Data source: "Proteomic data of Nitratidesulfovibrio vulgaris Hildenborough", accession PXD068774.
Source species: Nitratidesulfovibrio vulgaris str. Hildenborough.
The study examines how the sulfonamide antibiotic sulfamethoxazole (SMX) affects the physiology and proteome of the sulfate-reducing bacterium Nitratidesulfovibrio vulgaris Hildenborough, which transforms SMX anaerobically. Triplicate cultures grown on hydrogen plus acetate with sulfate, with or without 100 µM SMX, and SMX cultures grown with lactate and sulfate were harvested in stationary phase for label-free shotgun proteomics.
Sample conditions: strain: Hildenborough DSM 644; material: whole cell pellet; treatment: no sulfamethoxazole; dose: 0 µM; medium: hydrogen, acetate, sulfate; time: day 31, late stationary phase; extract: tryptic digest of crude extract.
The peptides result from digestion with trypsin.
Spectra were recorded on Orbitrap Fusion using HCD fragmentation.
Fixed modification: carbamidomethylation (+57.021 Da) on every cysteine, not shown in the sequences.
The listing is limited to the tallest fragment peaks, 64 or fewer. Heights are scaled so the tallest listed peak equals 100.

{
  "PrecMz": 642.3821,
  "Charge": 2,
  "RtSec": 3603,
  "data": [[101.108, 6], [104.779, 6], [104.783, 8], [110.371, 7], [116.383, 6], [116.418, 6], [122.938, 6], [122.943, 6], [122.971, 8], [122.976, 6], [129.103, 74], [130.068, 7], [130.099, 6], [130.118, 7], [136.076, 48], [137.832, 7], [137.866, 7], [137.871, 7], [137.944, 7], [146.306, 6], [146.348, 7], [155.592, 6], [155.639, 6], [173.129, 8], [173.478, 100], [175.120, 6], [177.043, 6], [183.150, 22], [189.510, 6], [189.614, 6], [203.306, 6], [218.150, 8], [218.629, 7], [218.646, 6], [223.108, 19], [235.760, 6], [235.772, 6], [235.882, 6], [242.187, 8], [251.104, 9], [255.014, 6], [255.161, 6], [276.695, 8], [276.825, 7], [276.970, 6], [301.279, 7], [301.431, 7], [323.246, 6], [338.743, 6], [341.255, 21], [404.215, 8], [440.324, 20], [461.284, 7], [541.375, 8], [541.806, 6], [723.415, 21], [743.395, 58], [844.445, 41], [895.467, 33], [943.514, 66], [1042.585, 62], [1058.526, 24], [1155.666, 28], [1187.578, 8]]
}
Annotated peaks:
m/z 218.150: y2
m/z 404.215: y4
m/z 743.395: y7
m/z 844.445: y8
m/z 943.514: y9
m/z 1042.585: y10
m/z 1155.666: y11
m/z 242.187: b2
m/z 341.255: b3
m/z 440.324: b4
m/z 541.375: b5
m/z 129.103: y1-H2O
m/z 323.246: b3-H2O
m/z 101.108: a1
Top hit: KLVVTPEIGEAK
Probability: 99%
Competing matches: n/a
Chemical formula: C58H102N14O18
Share of listed intensity explained: 43%
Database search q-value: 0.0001
Source protein: DNA-directed RNA polymerase subunit beta' (rpoC, Q727C6)
Protein positions: 1163-1174
Measured neutral mass: 1282.750 Da
Probably co-isolated: YSISDTAEYGDYVTGKR, 3+, precursor 642.30. Ions: y1 175.120, b2 251.104, y4 461.284, y6 723.415, y8 895.467, y9 1058.526, y10 1187.578